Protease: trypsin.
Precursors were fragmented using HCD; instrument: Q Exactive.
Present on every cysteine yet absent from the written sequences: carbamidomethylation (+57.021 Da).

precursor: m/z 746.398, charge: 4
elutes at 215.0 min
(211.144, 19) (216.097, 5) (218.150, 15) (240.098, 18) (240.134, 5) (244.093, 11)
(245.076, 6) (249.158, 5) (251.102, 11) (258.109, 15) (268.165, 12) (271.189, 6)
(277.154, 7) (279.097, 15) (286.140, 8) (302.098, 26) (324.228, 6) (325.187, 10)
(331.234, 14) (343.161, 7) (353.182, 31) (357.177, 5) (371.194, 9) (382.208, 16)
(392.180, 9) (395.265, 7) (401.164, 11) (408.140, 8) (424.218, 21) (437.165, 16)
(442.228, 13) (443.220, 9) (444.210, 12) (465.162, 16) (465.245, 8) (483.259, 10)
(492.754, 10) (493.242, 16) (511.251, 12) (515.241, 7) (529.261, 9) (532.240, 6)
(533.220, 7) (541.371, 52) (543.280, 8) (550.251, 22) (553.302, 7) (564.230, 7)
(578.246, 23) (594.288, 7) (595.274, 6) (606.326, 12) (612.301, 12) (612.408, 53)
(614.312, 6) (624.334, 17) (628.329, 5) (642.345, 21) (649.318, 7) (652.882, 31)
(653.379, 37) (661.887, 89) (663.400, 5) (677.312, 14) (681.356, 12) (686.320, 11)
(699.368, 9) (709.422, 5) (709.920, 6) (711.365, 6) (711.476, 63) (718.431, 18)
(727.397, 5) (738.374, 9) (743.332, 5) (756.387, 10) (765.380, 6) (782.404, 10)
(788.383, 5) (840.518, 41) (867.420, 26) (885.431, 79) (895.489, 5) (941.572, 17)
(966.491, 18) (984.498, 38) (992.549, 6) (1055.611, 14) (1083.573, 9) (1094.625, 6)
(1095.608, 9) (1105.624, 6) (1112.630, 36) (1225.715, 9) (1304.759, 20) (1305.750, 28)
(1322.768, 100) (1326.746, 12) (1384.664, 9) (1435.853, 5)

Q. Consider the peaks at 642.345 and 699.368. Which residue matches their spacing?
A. Observed 57.023, residue mass 57.021, matched to glycine (G).

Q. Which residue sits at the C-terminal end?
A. Lysine, K.

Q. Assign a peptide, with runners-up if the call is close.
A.
1. EQLASLGGEVVGEDYLPLGNTEVAPIIAK - 99%

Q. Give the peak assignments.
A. 211.144 = int LP; 216.097 = int NT; 218.150 = y2; 240.098 = b2-H2O; 244.093 = int GGE; 245.076 = int ED; 249.158 = int YL-CO; 251.102 = int DY-CO; 258.109 = b2; 268.165 = int PLG; 271.189 = y5^2; 277.154 = int YL; 279.097 = int DY; 286.140 = int GEV; 302.098 = int GED; 324.228 = int LPL; 331.234 = y3; 343.161 = int GGEV; 353.182 = b3-H2O; 357.177 = int LGGE; 371.194 = b3; 382.208 = int PLGN; 392.180 = int DYL; 395.265 = int APII; 401.164 = int VGED; 408.140 = int EDY; 424.218 = b4-H2O; 442.228 = b4; 444.210 = int NTEV; 465.162 = int GEDY; 483.259 = int PLGNT; 511.251 = b5-H2O; 529.261 = b5; 541.371 = y5; 612.301 = int PLGNTE; 612.408 = y6; 624.334 = b6-H2O; 642.345 = b6; 652.882 = y13-H2O^2; 653.379 = y13-NH3^2; 661.887 = y13^2; 681.356 = b7-H2O; 699.368 = b7; 709.422 = y14-H2O^2; 709.920 = y14-NH3^2; 711.476 = y7; 718.431 = y14^2; 738.374 = b8-H2O; 756.387 = b8; 840.518 = y8; 867.420 = b9-H2O; 885.431 = b9; 941.572 = y9; 966.491 = b10-H2O; 984.498 = b10; 1055.611 = y10; 1083.573 = b11; 1094.625 = y11-H2O; 1095.608 = y11-NH3; 1112.630 = y11; 1225.715 = y12; 1304.759 = y13-H2O; 1305.750 = y13-NH3; 1322.768 = y13; 1384.664 = b14; 1435.853 = y14

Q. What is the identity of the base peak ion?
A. Peak m/z 1322.768 -> y13: the last 13 residues (PLGNTEVAPIIAK), charge 1+.

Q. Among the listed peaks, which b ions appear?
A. b2, b3, b4, b5, b6, b7, b8, b9, b10, b11 and b14.